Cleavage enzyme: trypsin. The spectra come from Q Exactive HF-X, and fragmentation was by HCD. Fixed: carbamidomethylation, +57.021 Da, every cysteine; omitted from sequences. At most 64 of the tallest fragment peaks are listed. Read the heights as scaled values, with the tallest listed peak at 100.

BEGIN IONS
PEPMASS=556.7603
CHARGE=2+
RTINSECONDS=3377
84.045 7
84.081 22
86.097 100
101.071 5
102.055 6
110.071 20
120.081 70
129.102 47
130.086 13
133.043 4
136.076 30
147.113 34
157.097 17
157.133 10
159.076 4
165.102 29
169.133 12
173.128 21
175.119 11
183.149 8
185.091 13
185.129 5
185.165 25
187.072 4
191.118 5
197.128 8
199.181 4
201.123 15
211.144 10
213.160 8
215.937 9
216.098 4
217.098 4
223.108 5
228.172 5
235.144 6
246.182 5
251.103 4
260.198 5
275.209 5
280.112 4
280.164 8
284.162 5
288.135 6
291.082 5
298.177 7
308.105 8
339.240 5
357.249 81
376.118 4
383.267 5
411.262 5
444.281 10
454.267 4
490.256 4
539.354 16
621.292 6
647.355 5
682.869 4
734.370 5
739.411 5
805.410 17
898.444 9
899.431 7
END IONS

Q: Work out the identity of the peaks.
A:
mz,ion
84.05,imm E-H2O
84.08,imm K-NH3
86.10,imm L/I
102.06,imm E
120.08,imm F
129.10,y(1)-H2O
130.09,y(1)-NH3
133.04,imm C(cam)
147.11,y(1)
228.17,y(2)-H2O
246.18,y(2)
280.11,a(2)
308.11,b(2)
376.12,internal-MDE
490.26,y(4)
621.29,y(5)
734.37,y(6)
805.41,y(7)

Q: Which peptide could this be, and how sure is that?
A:
- FCAIMDEVK, 99%

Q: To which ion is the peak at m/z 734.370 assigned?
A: m/z 734.370 is y(6): the last 6 residues (IMDEVK), charge 1+.

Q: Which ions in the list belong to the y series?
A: y1, y2, y4, y5, y6 and y7.

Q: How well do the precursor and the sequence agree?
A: The calculated value is m/z 556.7594, and the resulting error is +1.7 ppm.

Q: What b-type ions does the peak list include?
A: b2.